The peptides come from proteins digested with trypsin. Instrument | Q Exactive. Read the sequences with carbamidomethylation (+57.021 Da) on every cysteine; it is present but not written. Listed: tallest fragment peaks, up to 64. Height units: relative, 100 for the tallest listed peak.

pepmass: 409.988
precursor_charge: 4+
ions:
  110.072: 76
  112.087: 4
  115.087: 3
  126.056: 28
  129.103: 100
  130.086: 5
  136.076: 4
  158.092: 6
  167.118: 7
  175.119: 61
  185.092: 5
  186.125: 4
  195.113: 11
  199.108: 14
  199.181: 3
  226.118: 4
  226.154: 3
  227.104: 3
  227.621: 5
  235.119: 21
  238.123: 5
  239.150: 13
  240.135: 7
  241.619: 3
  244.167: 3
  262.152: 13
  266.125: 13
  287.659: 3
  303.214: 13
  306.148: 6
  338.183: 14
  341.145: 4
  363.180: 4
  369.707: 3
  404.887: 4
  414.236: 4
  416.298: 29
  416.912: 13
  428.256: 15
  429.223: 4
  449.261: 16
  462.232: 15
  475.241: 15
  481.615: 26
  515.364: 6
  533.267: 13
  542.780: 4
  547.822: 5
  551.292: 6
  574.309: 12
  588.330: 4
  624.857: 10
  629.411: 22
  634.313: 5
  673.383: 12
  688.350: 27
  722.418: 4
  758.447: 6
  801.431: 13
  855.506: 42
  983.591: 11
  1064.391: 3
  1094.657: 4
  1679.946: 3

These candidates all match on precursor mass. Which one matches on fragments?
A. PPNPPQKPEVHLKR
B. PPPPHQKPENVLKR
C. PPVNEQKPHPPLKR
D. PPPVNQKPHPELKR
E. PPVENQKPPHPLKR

PPPPHQKPENVLKR, labeled B. Series b and y, matched ions: 5 for A, 15 for B, 5 for C, 7 for D and 5 for E.

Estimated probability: 99%
Fragment annotation:
175.119	y1
303.214	y2
416.298	y3
515.364	y4
629.411	y5
758.447	y6
855.506	y7
428.256	y7(2+)
983.591	y8
624.857	y10(2+)
416.912	y10(3+)
673.383	y11(2+)
449.261	y11(3+)
481.615	y12(3+)
195.113	b2
158.092	y1-NH3
547.822	y9-NH3(2+)
167.118	a2
199.108	int PE-CO
226.154	int KP
227.104	int PE
235.119	int PH
266.125	int HQ
341.145	int PEN
363.180	int PHQ
429.223	int PPPH
110.072	immonium H
112.087	immonium R-NH3